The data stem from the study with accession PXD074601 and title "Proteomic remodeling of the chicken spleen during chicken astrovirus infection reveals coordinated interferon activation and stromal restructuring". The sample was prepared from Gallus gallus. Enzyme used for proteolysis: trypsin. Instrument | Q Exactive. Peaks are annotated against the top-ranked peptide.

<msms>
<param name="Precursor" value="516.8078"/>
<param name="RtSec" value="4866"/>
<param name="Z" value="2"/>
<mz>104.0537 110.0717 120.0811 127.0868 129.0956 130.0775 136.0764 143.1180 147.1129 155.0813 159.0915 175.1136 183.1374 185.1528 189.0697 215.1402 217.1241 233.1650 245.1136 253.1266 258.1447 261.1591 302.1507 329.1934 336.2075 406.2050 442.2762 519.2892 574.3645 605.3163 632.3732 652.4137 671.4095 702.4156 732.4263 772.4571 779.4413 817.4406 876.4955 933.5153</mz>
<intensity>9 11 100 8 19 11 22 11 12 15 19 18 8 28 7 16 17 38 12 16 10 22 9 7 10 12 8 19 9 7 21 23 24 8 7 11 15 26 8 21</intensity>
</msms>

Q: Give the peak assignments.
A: 147.1129 [y(1)], 671.4095 [y(6)], 336.2075 [y(6)(2+)], 772.4571 [y(7)], 261.1591 [b(2)], 258.1447 [y(2)-NH3], 233.1650 [a(2)], 120.0811 [F immonium]

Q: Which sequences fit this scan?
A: LFTPSVLQK
Match probability: 99%
Next best: none close

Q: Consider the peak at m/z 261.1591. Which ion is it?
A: m/z 261.1591 represents b(2), namely the first 2 residues (LF), charge 1+.

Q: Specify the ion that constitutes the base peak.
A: The ion F immonium gives the peak at m/z 120.0811; it corresponds to the immonium ion of phenylalanine.

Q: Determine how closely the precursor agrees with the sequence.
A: Calculation gives m/z 516.8080, hence an error of -0.5 ppm.